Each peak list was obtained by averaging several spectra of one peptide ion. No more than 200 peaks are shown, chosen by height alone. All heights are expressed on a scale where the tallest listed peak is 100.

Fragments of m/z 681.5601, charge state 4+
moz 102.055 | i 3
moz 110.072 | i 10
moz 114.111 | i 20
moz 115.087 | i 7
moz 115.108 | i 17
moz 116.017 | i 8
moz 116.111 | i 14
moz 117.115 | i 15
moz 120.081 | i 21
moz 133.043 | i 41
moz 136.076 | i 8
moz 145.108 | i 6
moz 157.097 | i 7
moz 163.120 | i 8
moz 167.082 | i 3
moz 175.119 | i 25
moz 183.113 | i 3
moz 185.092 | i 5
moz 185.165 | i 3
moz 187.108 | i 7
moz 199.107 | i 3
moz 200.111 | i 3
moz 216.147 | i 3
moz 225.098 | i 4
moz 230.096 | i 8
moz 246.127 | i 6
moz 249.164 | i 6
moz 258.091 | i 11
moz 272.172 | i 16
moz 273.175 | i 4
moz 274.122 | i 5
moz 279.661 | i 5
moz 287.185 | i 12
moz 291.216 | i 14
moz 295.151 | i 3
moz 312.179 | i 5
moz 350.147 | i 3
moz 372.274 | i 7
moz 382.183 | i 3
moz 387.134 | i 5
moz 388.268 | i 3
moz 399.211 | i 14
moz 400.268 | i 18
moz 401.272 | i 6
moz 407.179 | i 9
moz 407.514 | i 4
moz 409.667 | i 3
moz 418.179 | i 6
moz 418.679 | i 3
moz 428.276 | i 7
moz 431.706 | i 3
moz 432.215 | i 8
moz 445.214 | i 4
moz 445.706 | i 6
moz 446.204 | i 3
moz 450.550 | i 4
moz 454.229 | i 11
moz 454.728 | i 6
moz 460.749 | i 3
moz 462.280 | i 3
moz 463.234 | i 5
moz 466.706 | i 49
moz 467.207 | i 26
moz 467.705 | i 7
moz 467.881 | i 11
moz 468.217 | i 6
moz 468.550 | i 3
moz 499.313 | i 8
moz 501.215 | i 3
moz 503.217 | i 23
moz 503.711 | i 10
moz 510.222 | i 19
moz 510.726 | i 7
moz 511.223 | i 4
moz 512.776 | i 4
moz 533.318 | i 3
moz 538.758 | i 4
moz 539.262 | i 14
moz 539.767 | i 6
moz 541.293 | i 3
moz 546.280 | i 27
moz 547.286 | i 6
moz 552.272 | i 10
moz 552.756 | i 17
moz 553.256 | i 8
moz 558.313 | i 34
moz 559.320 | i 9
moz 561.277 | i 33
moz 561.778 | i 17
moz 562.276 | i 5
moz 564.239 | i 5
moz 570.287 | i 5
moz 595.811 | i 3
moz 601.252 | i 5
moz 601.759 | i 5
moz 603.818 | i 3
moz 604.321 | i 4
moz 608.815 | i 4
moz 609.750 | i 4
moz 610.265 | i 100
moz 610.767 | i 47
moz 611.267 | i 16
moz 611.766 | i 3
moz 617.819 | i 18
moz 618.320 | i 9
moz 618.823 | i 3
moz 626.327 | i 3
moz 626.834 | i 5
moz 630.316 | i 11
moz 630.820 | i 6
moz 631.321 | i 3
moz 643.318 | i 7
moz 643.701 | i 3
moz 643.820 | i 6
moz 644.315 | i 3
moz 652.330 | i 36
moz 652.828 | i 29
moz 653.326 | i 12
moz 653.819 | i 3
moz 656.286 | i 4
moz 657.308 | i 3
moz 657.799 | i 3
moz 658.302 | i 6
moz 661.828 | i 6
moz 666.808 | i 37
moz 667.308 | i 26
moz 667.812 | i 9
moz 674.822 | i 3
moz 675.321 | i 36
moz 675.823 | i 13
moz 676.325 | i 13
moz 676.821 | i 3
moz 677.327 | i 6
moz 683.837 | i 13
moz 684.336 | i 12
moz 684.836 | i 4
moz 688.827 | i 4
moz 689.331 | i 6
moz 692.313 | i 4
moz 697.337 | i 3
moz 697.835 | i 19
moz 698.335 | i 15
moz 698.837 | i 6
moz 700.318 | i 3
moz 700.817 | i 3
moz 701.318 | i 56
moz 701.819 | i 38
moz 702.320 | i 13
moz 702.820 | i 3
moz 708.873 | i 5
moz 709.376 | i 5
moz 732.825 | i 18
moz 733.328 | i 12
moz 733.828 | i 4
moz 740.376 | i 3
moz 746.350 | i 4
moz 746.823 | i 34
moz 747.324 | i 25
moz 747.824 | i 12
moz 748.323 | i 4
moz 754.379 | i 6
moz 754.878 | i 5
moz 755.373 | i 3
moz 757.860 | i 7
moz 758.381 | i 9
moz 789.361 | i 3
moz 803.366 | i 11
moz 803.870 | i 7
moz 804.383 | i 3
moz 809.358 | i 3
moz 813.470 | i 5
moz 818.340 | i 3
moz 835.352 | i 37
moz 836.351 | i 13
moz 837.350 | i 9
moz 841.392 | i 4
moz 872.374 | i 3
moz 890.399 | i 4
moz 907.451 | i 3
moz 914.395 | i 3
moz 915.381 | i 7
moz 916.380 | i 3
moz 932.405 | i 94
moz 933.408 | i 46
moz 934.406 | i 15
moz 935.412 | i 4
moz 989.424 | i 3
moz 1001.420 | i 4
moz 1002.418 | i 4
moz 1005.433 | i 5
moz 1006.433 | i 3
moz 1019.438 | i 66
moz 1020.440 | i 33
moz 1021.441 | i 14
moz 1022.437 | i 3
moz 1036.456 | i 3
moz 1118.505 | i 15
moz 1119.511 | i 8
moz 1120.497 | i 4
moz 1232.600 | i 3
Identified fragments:
| m/z | ion |
|---|---|
| 175.119 | y1+ |
| 312.179 | y2+ |
| 399.211 | y3+ |
| 546.280 | y4+ |
| 675.321 | y5+ |
| 835.352 | y6+ |
| 418.179 | y6++ |
| 932.405 | y7+ |
| 466.706 | y7++ |
| 1019.438 | y8+ |
| 510.222 | y8++ |
| 1118.505 | y9+ |
| 656.286 | b4+ |
| 890.399 | b6+ |
| 445.706 | b6++ |
| 1005.433 | b7+ |
| 503.217 | b7++ |
| 552.756 | b8++ |
| 610.265 | b9++ |
| 407.179 | b9+++ |
| 666.808 | b10++ |
| 746.823 | b11++ |
| 803.366 | b12++ |
| 295.151 | y2-NH3+ |
| 382.183 | y3-NH3+ |
| 657.308 | y5-H2O+ |
| 409.667 | y6-NH3++ |
| 914.395 | y7-H2O+ |
| 915.381 | y7-NH3+ |
| 1001.420 | y8-H2O+ |
| 1002.418 | y8-NH3+ |
| 501.215 | y8-H2O++ |
| 558.313 | b4-H3PO4+ |
| 279.661 | b4-H3PO4++ |
| 907.451 | b7-H3PO4+ |
| 454.229 | b7-H3PO4++ |
| 561.277 | b9-H3PO4++ |
| 617.819 | b10-H3PO4++ |
| 657.799 | b10-H2O++ |
| 697.835 | b11-H3PO4++ |
| 754.379 | b12-H3PO4++ |
| 157.097 | internal-SP-CO |
| 167.082 | internal-SP-H2O |
| 185.092 | internal-SP |
| 187.108 | internal-VS |
| 225.098 | internal-SH |
| 230.096 | internal-PC(cam)-CO |
| 246.127 | internal-LC(cam)-CO |
| 258.091 | internal-PC(cam) |
| 274.122 | internal-LC(cam) |
| 350.147 | internal-PHD |
| 387.134 | internal-PC(cam)E |
| 564.239 | internal-PHDVD |
| 677.327 | internal-PHDVDL |
| 102.055 | E immonium |
| 110.072 | H immonium |
| 120.081 | F immonium |
| 133.043 | C(cam) immonium |
| 145.108 | tag ion |
| 114.111 | tag reporter |
| 115.108 | tag reporter |
| 116.111 | tag reporter |
| 117.115 | tag reporter |
| 407.514 | b9+++ M+1 |
| 418.679 | y6++ M+1 |
| 446.204 | b6++ M+1 |
| 454.728 | b7-H3PO4++ M+1 |
| 467.207 | y7++ M+1 |
| 467.705 | y7++ M+2 |
| 503.711 | b7++ M+1 |
| 510.726 | y8++ M+1 |
| 511.223 | y8++ M+2 |
| 547.286 | y4+ M+1 |
| 553.256 | b8++ M+1 |
| 559.320 | b4-H3PO4+ M+1 |
| 561.778 | b9-H3PO4++ M+1 |
| 562.276 | b9-H3PO4++ M+2 |
| 610.767 | b9++ M+1 |
| 611.267 | b9++ M+2 |
| 611.766 | b9++ M+3 |
| 618.320 | b10-H3PO4++ M+1 |
| 618.823 | b10-H3PO4++ M+2 |
| 667.308 | b10++ M+1 |
| 667.812 | b10++ M+2 |
| 676.325 | y5+ M+1 |
| 698.335 | b11-H3PO4++ M+1 |
| 698.837 | b11-H3PO4++ M+2 |
| 747.324 | b11++ M+1 |
| 747.824 | b11++ M+2 |
| 748.323 | b11++ M+3 |
| 754.878 | b12-H3PO4++ M+1 |
| 755.373 | b12-H3PO4++ M+2 |
| 803.870 | b12++ M+1 |
| 804.383 | b12++ M+2 |
| 836.351 | y6+ M+1 |
| 837.350 | y6+ M+2 |
| 916.380 | y7-NH3+ M+1 |
| 933.408 | y7+ M+1 |
| 934.406 | y7+ M+2 |
| 935.412 | y7+ M+3 |
| 1006.433 | b7+ M+1 |
| 1020.440 | y8+ M+1 |
| 1021.441 | y8+ M+2 |
| 1022.437 | y8+ M+3 |
| 1119.511 | y9+ M+1 |
| 1120.497 | y9+ M+2 |
Sequences that fit:
  (itraq4)-RSTS(ph)PHDVDLC(cam)LVSPC(cam)EFSHR [moderate]
  (itraq4)-RS(ph)TSPHDVDLC(cam)LVSPC(cam)EFSHR [very weak]
  (itraq4)-RST(ph)SPHDVDLC(cam)LVSPC(cam)EFSHR [very weak]
Localization is not certain.
Protein match: Microtubule-associated protein 1S (Map1s, Q8C052)
Residues: 657-677

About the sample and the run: The biological material was derived from Mus musculus. Frag. method: HCD.